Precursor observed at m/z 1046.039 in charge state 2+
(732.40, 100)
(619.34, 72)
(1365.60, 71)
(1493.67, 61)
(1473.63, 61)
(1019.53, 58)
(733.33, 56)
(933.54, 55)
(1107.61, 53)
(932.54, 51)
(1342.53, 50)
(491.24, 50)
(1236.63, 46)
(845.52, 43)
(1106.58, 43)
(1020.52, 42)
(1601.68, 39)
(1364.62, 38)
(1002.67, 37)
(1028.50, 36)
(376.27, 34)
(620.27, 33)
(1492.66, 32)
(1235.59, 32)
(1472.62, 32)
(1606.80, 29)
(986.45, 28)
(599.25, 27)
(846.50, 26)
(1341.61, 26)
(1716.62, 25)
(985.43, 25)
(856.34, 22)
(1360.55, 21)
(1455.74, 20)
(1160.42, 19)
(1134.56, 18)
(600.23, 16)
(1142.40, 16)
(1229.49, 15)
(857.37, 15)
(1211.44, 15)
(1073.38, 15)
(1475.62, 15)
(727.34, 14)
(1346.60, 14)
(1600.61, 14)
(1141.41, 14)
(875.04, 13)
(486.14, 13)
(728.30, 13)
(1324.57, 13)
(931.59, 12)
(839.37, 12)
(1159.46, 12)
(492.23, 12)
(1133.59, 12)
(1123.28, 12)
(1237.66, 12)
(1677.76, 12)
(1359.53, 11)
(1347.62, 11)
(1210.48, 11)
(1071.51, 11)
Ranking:
1) DDLAALQEESSSLLQDK[+229.1629] (99%)
Molecular formula: C85[13C]4H148N21[15N]O35; Matched intensity: 57%; Backbone bonds with an ion: 12 of 16; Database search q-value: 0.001
Peak assignments: 376.27 y1; 491.24 y2; 619.34 y3; 732.40 y4; 845.52 y5; 932.54 y6; 1019.53 y7; 1106.58 y8; 1235.59 y9; 1364.62 y10; 1492.66 y11; 486.14 b5; 599.25 b6; 727.34 b7; 856.34 b8; 985.43 b9; 1159.46 b11; 1359.53 b13; 1472.62 b14; 1600.61 b15; 1346.60 y10-H2O; 1475.62 y11-NH3; 839.37 b8-NH3; 1141.41 b11-H2O; 1142.40 b11-NH3; 1229.49 b12-NH3; 1341.61 b13-H2O; 1342.53 b13-NH3; 492.23 y2 iso1; 620.27 y3 iso1; 733.33 y4 iso1; 846.50 y5 iso1; 857.37 b8 iso1; 1020.52 y7 iso1

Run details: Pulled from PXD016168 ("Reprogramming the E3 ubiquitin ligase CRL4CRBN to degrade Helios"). The biological source of the sample is Homo sapiens. Experimental condition: run type: fraction series; strain: Jurkat; material: cells; health: T-cell acute lymphoblastic leukemia cell line; time: 4 hours; tmt channels: vehicle (DMSO) x3, ALV1 1 µM, ALV2 1 µM; fraction: 6. Digest: trypsin. For these measurements the instrument was Orbitrap Fusion Lumos and fragmentation was done by CID. Fragment masses are of low resolution, good to about 0.5 m/z.